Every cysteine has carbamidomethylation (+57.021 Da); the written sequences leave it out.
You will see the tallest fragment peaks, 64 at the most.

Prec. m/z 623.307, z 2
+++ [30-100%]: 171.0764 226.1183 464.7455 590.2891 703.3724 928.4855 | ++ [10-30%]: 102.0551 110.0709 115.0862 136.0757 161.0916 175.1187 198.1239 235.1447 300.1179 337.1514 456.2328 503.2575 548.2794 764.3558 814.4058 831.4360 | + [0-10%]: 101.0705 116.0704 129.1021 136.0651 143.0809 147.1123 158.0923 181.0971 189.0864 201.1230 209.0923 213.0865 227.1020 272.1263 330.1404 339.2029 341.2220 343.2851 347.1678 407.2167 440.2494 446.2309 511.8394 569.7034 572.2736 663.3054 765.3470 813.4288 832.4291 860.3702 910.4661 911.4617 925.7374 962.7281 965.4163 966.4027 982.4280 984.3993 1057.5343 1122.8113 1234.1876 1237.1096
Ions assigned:
175.12 → y1
347.17 → y3
446.23 → y4
503.26 → y5
590.29 → y6
703.37 → y7
831.44 → y8
928.49 → y9
464.75 → y9++
1057.53 → y10
189.09 → b2
158.09 → y1-NH3
330.14 → y3-NH3
572.27 → y6-H2O
813.43 → y8-H2O
814.41 → y8-NH3
407.22 → y8-H2O++
910.47 → y9-H2O
911.46 → y9-NH3
456.23 → y9-NH3++
171.08 → b2-H2O
300.12 → b3-H2O
161.09 → a2
198.12 → int. PQ-CO
201.12 → int. LS
209.09 → int. EP-H2O
226.12 → int. PQ
227.10 → int. EP
272.13 → int. VGD
339.20 → int. PQL
101.07 → imm. Q
102.06 → imm. E
Possible sequences:
1. STEPQLSGVGDR, probability 99%
Mods: none
Chemical formula: C50H84N16O21
Theoretical neutral mass: 1244.5997 Da
Bonds covered: 9 of 11
Neutral mass: 1244.599 Da
Stretches of unproven order: S1-T2, G10-D11

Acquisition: Sample details: run type: standard. The fragmentation method was HCD. These are synthetic peptides, not a digest.